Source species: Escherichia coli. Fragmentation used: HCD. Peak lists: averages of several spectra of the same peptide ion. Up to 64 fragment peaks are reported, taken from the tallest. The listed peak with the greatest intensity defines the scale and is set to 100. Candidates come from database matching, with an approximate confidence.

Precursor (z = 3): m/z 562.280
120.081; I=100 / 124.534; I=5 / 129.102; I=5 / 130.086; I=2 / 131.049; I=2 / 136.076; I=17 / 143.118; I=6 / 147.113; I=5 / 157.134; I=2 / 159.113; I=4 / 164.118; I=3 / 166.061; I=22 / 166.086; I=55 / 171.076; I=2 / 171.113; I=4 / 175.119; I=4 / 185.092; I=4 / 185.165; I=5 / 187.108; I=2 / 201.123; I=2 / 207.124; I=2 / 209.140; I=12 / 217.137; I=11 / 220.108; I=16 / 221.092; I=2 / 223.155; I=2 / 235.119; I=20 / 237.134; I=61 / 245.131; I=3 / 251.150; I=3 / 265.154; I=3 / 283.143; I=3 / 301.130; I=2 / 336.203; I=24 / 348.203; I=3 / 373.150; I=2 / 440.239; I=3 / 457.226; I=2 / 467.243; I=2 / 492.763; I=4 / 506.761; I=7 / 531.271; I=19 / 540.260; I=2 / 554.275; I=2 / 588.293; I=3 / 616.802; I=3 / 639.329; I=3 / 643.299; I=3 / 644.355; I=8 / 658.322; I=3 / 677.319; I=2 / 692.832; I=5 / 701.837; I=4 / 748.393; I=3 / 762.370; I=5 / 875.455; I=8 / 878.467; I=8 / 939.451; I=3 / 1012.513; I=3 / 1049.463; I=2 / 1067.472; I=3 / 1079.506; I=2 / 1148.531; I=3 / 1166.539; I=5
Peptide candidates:
  VHVMSHALHYGTSVF (prob. 0.99)
Backbone bonds with an ion: 11 of 14 | Source protein: Branched-chain-amino-acid aminotransferase (ilvE, P0AB80) | Protein positions: 23-37
Explained peaks:
| m/z | ion |
|---|---|
| 166.086 | y1 |
| 265.154 | y2 |
| 237.134 | b2 |
| 336.203 | b3 |
| 467.243 | b4 |
| 554.275 | b5 |
| 762.370 | b7 |
| 875.455 | b8 |
| 1012.513 | b9 |
| 506.761 | b9++ |
| 588.293 | b10++ |
| 616.802 | b11++ |
| 658.322 | b12-H2O++ |
| 701.837 | b13-H2O++ |
| 209.140 | a2 |
| 159.113 | internal SV-CO |
| 187.108 | internal SV |
| 221.092 | internal YG |
| 223.155 | internal LH-CO |
| 251.150 | internal LH |
| 301.130 | internal HY |
| 120.081 | immonium F |
| 136.076 | immonium Y |